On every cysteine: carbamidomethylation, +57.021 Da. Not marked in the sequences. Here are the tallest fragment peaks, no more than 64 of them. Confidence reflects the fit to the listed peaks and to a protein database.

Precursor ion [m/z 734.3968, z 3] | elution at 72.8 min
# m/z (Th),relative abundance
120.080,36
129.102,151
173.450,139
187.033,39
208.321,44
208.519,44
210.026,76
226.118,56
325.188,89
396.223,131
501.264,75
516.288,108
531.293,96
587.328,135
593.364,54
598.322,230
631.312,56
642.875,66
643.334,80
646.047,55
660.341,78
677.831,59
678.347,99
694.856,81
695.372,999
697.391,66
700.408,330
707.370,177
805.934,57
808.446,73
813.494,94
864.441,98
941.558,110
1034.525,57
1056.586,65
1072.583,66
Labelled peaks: y7 (700.408) | a2 (129.102) | y6 (587.328) | y9 (941.558) | y5 (516.288) | b9 (864.441) | y8 (813.494) | b14++ (694.856) | y21++ (1072.583) | y10 (1056.586)
Assignment: GVGGQEKHAPLADQILAGNAVR
Confidence: highly likely
Error: -1.2 ppm | Backbone bonds with an ion: 8 of 21 | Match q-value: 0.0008 | From protein: Bystin (BYSL, Q13895) | Protein positions: 9-30 | Residues the ladder does not order: V2-A9, P10-A12, G18-R22

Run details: Biological source: Homo sapiens. The digestion used trypsin. Acquired on Orbitrap Fusion with HCD.